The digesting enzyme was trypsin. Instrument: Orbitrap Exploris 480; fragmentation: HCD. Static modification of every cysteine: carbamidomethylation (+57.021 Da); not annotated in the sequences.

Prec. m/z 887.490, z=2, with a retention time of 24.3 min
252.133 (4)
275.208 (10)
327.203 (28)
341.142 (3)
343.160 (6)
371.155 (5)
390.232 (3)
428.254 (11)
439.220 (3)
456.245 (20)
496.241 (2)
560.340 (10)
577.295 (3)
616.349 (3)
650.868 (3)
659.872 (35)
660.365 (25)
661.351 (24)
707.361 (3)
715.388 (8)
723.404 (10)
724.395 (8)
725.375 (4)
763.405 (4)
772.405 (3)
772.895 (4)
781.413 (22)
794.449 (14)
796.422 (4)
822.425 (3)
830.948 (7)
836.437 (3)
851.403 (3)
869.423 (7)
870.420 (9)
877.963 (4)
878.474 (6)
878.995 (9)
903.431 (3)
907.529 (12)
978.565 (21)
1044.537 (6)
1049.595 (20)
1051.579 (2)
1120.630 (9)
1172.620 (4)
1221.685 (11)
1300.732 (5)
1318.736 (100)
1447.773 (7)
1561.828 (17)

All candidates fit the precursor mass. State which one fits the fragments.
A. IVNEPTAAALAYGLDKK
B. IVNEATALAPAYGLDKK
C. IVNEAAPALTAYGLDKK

Option: A; peptide: IVNEPTAAALAYGLDKK. Matching the b and y ions to the spectrum gives 22 for A, 15 for B and 15 for C.

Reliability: 0.99
Peaks accounted for: 1318.74 (y13), 659.87 (y13 2+), 327.20 (b3), 781.41 (y15 2+), 978.57 (y9), 1049.60 (y10), 456.25 (b4), 1561.83 (y15), 794.45 (y7), 907.53 (y8), 428.25 (a4), 1221.69 (y12), 560.34 (y5), 275.21 (y2), 723.40 (y6), 1120.63 (y11), 715.39 (y14-H2O 2+), 724.40 (y14 2+), 1447.77 (y14), 830.95 (y16 2+), 343.16 (int VNE), 878.47 (precursor-H2O 2+), 1300.73 (y13-H2O), 772.90 (y15-NH3 2+), 725.38 (b7), 796.42 (b8), 439.22 (b4-NH3), 822.43 (y16-NH3 2+), 650.87 (y13-H2O 2+), 390.23 (y3), 772.41 (y15-H2O 2+), 1051.58 (b11)